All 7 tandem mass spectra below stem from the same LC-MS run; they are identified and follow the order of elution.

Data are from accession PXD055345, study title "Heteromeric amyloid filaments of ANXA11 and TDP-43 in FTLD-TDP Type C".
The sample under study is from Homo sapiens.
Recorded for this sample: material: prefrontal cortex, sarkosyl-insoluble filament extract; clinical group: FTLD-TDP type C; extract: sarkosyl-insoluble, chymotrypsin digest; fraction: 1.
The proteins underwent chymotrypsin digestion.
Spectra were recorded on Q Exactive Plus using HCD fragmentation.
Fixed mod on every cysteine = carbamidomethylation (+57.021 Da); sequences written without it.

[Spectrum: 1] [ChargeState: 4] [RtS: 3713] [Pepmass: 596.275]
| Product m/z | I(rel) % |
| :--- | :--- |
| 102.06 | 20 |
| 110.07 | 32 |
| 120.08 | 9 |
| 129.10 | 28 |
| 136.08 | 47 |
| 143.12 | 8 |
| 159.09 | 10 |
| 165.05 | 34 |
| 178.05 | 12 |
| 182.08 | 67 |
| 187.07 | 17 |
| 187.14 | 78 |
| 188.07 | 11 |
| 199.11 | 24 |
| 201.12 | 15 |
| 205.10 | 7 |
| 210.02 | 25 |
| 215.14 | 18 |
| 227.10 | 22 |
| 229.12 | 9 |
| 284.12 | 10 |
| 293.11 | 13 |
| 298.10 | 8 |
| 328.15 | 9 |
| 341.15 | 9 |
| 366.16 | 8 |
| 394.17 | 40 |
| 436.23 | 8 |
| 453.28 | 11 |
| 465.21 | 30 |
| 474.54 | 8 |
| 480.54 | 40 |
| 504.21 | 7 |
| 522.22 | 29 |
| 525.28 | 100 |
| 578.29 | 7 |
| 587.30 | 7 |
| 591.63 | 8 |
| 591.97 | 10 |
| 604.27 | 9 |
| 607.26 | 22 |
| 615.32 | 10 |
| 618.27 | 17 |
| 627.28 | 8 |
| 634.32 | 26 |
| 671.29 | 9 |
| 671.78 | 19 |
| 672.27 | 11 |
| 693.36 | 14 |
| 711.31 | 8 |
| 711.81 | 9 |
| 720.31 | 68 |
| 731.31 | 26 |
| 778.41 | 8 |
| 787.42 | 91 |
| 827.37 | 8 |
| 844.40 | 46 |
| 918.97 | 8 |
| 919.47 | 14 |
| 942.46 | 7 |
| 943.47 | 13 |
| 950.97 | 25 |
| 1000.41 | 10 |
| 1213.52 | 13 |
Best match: KCQQEGLVPEGGVEEERDHW
Estimated probability: 90%
Next best: none found
Theoretical neutral mass: 2381.0706 Da
Assigned peaks: 720.31 y12^2, 844.40 b7, 480.54 y12^3, 110.07 Imm-H, 731.31 b6, 607.26 y10^2, 102.06 Imm-E, 671.78 y11^2, 943.47 b8, 1213.52 y10, 1000.41 y7, 159.09 Imm-W, 284.12 PEG internal, 711.81 y12-17^2, 341.15 PEGG internal, 827.37 b7-17, 711.31 y12-18^2, 366.16 b6^2, 205.10 y1

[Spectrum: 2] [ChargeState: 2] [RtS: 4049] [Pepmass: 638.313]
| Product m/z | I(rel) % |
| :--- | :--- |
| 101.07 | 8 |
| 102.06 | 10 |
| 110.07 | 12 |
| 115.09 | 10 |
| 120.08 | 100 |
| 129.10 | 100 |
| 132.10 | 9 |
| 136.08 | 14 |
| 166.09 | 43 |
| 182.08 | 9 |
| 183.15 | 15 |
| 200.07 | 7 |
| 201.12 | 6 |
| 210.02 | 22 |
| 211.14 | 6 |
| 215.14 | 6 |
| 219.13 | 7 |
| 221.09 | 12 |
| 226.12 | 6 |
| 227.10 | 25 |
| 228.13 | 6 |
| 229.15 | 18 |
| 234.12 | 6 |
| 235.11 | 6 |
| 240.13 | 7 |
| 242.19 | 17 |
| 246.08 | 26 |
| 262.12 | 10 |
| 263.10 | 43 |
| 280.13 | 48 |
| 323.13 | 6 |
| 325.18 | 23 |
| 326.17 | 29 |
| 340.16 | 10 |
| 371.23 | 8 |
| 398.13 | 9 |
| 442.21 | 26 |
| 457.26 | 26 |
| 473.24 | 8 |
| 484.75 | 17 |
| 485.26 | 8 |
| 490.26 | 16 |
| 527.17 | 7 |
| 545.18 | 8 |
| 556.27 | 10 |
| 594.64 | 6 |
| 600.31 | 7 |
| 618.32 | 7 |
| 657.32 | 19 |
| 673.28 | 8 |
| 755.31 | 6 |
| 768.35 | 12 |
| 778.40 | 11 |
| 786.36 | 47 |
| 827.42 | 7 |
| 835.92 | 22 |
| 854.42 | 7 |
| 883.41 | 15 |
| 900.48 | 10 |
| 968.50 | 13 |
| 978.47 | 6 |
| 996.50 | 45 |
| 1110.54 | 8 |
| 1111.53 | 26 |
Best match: LKEGGGDEPLNF
Estimated probability: 99%
Next best: none found
Theoretical neutral mass: 1274.6143 Da
Assigned peaks: 120.08 Imm-F, 280.13 y2, 786.36 b8, 996.50 b10, 166.09 y1, 263.10 y2-17, 442.21 b9^2, 227.10 EP internal, 325.18 PLN internal, 657.32 b7, 242.19 b2, 490.26 y4, 183.15 PL-28 internal, 883.41 b9, 968.50 a10, 768.35 b8-18, 102.06 Imm-E, 262.12 y2-18, 473.24 y4-17, 1110.54 b11, 371.23 b3, 228.13 LN internal, 211.14 PL internal

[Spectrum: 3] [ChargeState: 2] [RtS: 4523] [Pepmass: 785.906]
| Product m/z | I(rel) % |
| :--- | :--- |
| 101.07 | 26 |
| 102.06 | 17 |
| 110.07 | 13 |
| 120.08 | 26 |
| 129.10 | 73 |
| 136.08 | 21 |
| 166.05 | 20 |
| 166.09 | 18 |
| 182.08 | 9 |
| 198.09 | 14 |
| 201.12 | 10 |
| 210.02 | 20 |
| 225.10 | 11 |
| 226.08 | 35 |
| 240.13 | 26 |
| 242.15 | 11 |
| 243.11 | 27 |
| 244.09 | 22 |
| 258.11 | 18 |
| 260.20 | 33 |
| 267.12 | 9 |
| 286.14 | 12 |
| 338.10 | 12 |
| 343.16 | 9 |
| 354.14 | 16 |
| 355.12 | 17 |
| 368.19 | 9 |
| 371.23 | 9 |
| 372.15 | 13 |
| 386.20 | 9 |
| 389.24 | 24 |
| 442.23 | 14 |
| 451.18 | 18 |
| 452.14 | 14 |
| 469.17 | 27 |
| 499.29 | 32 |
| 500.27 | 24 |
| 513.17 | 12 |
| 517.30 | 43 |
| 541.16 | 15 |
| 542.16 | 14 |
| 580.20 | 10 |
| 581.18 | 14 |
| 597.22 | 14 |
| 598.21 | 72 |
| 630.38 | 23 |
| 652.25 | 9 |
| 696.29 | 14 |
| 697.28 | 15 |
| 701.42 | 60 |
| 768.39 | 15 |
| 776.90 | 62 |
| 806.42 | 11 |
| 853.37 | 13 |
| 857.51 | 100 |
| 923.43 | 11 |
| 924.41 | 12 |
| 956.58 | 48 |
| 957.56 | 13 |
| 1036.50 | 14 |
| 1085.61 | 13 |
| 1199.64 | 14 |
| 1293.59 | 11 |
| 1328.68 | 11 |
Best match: QNENEVGVAIQEKL
Estimated probability: 99%
Next best: none found
Theoretical neutral mass: 1569.7999 Da
Assigned peaks: 857.51 y8, 598.21 b5-17, 776.90 precursor-18^2, 701.42 y6, 956.58 y9, 517.30 y4, 226.08 b2-17, 260.20 y2, 499.29 y4-18, 243.11 b2, 469.17 b4-17, 101.07 a1, 389.24 y3, 500.27 y4-17, 630.38 y5, 244.09 NE internal, 258.11 QE internal, 102.06 Imm-E, 355.12 b3-17, 354.14 b3-18, 697.28 b6-17, 1199.64 y11, 442.23 AIQE internal, 1036.50 b10-18, 597.22 b5-18, 696.29 b6-18, 1085.61 y10, 853.37 b8-17, 372.15 b3, 924.41 b9-17, 286.14 EVG internal, 225.10 b2-18, 1293.59 b12-18, 242.15 IQ internal, 923.43 b9-18, 386.20 QEK internal, 368.19 QEK-18 internal, 343.16 NEV internal, 371.23 y3-18

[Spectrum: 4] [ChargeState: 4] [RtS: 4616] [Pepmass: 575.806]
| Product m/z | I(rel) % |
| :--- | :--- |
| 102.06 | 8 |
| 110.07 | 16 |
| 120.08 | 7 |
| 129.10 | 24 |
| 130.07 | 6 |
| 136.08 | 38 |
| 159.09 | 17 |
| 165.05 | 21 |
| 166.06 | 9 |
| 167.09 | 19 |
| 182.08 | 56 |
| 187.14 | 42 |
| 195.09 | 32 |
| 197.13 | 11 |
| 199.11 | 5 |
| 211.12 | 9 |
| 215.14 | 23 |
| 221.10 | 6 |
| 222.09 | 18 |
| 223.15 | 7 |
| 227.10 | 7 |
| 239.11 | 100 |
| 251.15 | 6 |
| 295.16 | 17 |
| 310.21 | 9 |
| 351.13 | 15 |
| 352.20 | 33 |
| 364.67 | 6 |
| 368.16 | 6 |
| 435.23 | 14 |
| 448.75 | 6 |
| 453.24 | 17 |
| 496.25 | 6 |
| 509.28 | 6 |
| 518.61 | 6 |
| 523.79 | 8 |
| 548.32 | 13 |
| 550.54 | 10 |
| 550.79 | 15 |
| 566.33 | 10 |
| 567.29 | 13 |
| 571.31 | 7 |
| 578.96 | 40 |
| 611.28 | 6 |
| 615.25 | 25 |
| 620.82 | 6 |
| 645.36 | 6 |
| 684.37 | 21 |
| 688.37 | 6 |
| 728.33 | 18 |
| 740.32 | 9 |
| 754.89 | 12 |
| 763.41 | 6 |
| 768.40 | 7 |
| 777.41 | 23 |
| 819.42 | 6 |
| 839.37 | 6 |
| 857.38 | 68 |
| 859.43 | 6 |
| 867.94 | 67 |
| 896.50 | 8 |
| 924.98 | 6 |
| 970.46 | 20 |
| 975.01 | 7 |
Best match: THITIPESLRQGKVEDKWY
Estimated probability: 99%
Next best: none found
Theoretical neutral mass: 2299.1961 Da
Assigned peaks: 239.11 b2, 867.94 y14^2, 182.08 y1, 187.14 IT-28 internal, 578.96 y14^3, 136.08 Imm-Y, 352.20 b3, 215.14 IT internal, 453.24 b4, 159.09 Imm-W, 110.07 Imm-H, 550.79 y18^4+i, 435.23 b4-18, 548.32 b5-18, 754.89 y12^2, 197.13 IT-18 internal, 566.33 b5, 550.54 y18^4, 740.32 y5, 211.12 a2, 102.06 Imm-E, 223.15 HI-28 internal, 227.10 PE internal, 975.01 y16^2, 368.16 y2, 251.15 HI internal, 819.42 y13^2, 611.28 y4, 221.10 b2-18, 496.25 y3, 859.43 y14-17^2, 199.11 PE-28 internal

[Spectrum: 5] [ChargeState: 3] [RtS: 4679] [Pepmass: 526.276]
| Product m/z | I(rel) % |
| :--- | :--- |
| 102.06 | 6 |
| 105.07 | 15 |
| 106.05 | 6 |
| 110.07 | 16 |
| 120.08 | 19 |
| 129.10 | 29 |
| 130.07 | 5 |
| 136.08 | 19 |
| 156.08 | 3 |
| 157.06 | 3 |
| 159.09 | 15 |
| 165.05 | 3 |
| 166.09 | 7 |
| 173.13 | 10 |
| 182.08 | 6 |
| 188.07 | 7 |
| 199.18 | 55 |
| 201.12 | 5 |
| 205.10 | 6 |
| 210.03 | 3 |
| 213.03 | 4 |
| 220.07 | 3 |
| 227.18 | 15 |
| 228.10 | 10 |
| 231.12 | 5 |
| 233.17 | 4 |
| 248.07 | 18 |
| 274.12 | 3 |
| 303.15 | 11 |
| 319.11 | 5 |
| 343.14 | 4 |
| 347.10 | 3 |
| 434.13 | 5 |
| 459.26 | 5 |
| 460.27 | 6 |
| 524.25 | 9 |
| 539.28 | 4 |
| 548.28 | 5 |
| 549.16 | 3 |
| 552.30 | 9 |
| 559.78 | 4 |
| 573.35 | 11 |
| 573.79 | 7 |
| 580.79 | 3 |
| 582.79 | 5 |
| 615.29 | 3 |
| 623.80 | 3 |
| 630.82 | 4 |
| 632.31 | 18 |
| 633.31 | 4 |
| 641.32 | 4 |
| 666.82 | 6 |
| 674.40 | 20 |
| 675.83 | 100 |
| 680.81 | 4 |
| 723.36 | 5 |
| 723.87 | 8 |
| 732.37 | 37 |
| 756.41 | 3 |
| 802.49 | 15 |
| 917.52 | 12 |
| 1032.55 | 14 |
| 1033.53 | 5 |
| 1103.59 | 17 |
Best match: ILSCADDKTLRVW
Estimated probability: 99%
Next best: none found
Theoretical neutral mass: 1575.8079 Da
Assigned peaks: 675.83 y11^2, 199.18 a2, 732.37 y12^2, 674.40 y5, 632.31 y10^2, 248.07 SC internal, 1103.59 y9, 159.09 Imm-W, 227.18 b2, 802.49 y6, 1032.55 y8, 917.52 y7, 573.35 y4, 173.13 LS-28 internal, 552.30 y9^2, 723.87 y12-18^2+i, 205.10 y1, 460.27 y3, 666.82 y11-18^2, 201.12 LS internal, 434.13 SCAD internal, 319.11 SCA internal, 723.36 y12-18^2, 459.26 y7^2, 220.07 SC-28 internal, 347.10 CAD internal, 623.80 y10-17^2

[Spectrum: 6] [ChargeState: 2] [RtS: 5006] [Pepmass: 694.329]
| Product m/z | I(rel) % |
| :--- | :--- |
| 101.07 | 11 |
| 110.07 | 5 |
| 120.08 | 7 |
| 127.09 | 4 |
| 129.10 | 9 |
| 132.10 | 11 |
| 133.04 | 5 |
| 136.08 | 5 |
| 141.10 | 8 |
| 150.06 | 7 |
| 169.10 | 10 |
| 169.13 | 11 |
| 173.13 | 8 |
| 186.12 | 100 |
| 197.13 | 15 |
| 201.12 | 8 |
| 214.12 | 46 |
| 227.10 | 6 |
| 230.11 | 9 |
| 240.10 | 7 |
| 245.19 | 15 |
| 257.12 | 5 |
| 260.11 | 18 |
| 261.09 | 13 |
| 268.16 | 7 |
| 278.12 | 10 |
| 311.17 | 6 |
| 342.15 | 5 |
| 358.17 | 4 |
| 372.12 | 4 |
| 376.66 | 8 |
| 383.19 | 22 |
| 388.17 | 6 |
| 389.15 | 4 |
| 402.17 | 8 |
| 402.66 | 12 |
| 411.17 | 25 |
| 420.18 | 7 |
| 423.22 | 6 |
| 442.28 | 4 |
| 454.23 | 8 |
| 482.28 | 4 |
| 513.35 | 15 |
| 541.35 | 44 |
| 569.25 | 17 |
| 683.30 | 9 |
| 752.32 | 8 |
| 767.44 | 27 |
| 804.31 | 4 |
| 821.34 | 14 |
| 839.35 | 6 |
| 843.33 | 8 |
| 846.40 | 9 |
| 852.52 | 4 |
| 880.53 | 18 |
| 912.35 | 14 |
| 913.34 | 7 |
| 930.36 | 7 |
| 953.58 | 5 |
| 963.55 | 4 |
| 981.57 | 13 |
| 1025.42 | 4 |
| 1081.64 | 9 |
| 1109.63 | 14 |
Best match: NVPVADADNCSLL
Estimated probability: 90%
Next best: none found
Theoretical neutral mass: 1386.6449 Da
Assigned peaks: 186.12 a2, 214.12 b2, 383.19 PVAD internal, 569.25 PVADAD internal, 245.19 y2, 132.10 y1, 454.23 PVADA internal, 268.16 PVA internal, 311.17 b3, 133.04 Imm-C(cam)

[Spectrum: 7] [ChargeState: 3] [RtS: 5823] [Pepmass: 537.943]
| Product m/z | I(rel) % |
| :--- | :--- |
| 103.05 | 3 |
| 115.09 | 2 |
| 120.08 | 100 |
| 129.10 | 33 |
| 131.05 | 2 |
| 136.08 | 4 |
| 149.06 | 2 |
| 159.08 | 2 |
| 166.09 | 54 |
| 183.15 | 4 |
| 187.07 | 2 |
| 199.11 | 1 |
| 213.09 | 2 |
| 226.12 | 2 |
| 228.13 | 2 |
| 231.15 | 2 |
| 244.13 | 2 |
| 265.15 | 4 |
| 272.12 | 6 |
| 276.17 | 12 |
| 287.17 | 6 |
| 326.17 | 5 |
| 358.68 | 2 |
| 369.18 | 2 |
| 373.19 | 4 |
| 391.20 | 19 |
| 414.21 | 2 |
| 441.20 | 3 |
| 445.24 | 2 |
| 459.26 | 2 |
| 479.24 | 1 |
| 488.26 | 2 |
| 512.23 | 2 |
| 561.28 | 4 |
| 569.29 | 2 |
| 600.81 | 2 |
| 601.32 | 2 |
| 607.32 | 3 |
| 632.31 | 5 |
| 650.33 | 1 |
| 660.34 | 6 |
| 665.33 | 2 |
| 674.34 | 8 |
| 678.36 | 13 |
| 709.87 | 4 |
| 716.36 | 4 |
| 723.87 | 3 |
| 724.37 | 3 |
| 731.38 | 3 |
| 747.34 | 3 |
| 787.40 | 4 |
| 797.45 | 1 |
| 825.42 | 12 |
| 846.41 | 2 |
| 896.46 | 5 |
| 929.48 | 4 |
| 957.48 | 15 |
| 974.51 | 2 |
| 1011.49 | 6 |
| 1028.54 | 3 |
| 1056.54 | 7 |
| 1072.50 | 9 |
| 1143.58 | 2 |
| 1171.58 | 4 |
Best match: FKDPLDAFARGEVF
Estimated probability: 99%
Next best: none found
Theoretical neutral mass: 1610.8093 Da
Assigned peaks: 120.08 Imm-F, 166.09 y1, 391.20 b3, 678.36 y6, 276.17 b2, 825.42 y7, 674.34 b12^2, 1011.49 y9, 660.34 y6-18, 326.17 DPL internal, 896.46 y8, 716.36 b6, 373.19 b3-18, 787.40 b7, 265.15 y2, 724.37 b13^2+i, 723.87 b13^2, 441.20 DPLD internal, 607.32 y5, 414.21 ARGE internal, 358.68 b6^2, 244.13 KD internal, 600.81 b11-18^2, 187.07 DA internal, 665.33 b12-18^2, 213.09 DP internal, 1143.58 b10-18, 159.08 DA-28 internal